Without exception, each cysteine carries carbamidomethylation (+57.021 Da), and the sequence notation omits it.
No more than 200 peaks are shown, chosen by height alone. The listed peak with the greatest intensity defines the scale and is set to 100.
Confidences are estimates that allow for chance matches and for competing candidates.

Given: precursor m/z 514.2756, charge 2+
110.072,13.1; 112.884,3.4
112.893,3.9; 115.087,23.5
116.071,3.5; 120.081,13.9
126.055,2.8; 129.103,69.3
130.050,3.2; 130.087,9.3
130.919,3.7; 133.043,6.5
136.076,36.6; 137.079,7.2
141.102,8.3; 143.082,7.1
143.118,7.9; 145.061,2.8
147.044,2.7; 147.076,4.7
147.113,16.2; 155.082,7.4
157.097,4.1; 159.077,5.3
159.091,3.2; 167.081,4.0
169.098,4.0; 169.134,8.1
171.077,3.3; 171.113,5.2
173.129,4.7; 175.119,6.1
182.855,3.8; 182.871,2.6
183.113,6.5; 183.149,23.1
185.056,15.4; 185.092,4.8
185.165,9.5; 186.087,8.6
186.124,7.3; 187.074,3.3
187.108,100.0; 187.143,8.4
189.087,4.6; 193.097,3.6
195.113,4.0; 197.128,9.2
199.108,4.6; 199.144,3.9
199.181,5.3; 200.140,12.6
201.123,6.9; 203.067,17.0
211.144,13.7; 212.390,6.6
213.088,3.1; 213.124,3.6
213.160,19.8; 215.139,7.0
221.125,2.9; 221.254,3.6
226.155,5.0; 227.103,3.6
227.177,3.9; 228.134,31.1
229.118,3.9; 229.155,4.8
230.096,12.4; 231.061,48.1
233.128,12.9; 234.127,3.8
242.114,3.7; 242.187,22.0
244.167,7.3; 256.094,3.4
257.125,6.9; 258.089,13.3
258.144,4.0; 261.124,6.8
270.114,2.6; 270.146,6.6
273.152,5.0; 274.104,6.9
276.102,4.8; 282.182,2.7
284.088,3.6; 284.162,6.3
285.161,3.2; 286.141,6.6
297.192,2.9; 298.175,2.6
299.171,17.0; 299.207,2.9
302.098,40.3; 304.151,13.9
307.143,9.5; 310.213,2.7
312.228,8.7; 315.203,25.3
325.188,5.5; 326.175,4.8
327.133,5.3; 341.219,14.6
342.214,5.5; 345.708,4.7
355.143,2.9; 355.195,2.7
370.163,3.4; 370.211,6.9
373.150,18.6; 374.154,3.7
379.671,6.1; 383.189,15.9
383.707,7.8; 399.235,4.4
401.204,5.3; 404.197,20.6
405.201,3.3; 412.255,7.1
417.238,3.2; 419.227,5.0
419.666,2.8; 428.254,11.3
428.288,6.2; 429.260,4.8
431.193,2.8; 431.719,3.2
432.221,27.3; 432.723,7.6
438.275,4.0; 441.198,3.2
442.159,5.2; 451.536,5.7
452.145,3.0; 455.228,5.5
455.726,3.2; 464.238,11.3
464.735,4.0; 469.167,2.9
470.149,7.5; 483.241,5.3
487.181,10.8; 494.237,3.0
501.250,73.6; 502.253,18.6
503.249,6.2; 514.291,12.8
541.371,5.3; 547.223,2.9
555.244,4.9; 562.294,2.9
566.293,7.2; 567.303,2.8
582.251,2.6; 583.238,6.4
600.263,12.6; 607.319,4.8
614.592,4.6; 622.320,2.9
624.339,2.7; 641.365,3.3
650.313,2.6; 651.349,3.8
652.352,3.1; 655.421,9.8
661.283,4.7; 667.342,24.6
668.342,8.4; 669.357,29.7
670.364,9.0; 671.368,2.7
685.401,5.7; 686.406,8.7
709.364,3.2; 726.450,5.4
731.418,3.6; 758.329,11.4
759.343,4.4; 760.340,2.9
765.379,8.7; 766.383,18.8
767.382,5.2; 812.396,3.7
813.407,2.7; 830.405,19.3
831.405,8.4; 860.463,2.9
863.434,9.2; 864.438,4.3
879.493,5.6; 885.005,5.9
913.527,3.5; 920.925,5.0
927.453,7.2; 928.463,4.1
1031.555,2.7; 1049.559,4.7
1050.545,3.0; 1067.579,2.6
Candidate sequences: {"DDAANILKPA": 0.99}
Modifications: none | Monoisotopic mass: 1026.5346 Da | Error: +2.0 ppm | Intensity explained: 21% | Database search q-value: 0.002 | From protein: Heat shock protein 104 (HSP104, P31539) | Species: Saccharomyces cerevisiae | Stretches of unproven order: P9-A10
Annotation: [(187.11, "y2"), (315.20, "y3"), (428.29, "y4"), (541.37, "y5"), (655.42, "y6"), (726.45, "y7"), (231.06, "b2"), (302.10, "b3"), (487.18, "b5"), (600.26, "b6"), (169.10, "y2-H2O"), (297.19, "y3-H2O"), (298.18, "y3-NH3"), (284.09, "b3-H2O"), (469.17, "b5-H2O"), (470.15, "b5-NH3"), (582.25, "b6-H2O"), (583.24, "b6-NH3"), (203.07, "a2"), (274.10, "a3"), (257.13, "AAN internal"), (299.17, "ANI internal"), (341.22, "NIL internal"), (370.21, "AANI internal"), (412.26, "ANIL internal")]

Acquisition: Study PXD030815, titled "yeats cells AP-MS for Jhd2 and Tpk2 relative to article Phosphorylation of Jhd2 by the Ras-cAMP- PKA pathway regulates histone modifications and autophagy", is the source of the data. Material from Saccharomyces cerevisiae was analysed. Experimental condition: material: affinity-purified protein complexes from cell lysate; medium: YPD rich medium; time: grown to OD600 1.0; extract: anti-FLAG or IgG bead affinity purification, on-bead trypsin digest. The protease here was trypsin. Fragmentation was carried out by HCD, with Q Exactive HF as the instrument.